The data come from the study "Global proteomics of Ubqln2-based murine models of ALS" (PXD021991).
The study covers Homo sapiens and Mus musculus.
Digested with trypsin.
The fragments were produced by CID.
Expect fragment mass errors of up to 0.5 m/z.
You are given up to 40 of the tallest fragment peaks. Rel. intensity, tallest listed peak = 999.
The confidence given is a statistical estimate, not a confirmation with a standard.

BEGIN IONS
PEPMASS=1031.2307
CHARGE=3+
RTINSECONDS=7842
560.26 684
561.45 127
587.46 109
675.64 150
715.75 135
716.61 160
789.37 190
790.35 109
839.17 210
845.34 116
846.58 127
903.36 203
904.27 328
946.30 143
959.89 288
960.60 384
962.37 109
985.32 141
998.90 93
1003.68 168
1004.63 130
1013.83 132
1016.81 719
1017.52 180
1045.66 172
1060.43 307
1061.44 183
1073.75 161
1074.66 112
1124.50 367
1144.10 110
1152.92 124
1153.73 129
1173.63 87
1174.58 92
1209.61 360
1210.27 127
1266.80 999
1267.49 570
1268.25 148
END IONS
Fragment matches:
  560.26 y3 +PSK(tmt)
  845.34 y6 +GLD
  946.30 y7 +T
  1003.68 y8 +G
  1060.43 y9 +G
  1173.63 y10 +L
  715.75 b11++
  789.37 b12++ +F
  839.17 b13++ +V
  903.36 b14++ +E
  959.89 b15++ +L
  1016.81 b16++ +L
  1073.75 b18++ +GG
  1124.50 b19++ +T
  1152.92 b20++ +G
  1209.61 b21++ +L
  1266.80 b22++ +D
  587.46 b1 or y10++
  561.45 y3 isotope
  1004.63 y8 isotope
  1061.44 y9 isotope
Interpretation: (tmt)-K(tmt)PAAGC(cam)GGTGDFVELLGGTGLDPSK(tmt) (99%)
Modified residues: a TMT 6/10/11-plex tag on the N-terminus, a TMT 6/10/11-plex tag on K1, carbamidomethylation on C6 and a TMT 6/10/11-plex tag on K25
Molecular formula: C127[13C]12H226N31[15N]3O42S
Error: +2.4 ppm
Intensity explained: 63%
Bond coverage: 12 of 24
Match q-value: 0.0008
Protein's organism: Mus musculus
Order not shown by the fragments: K1-D11, P23-K25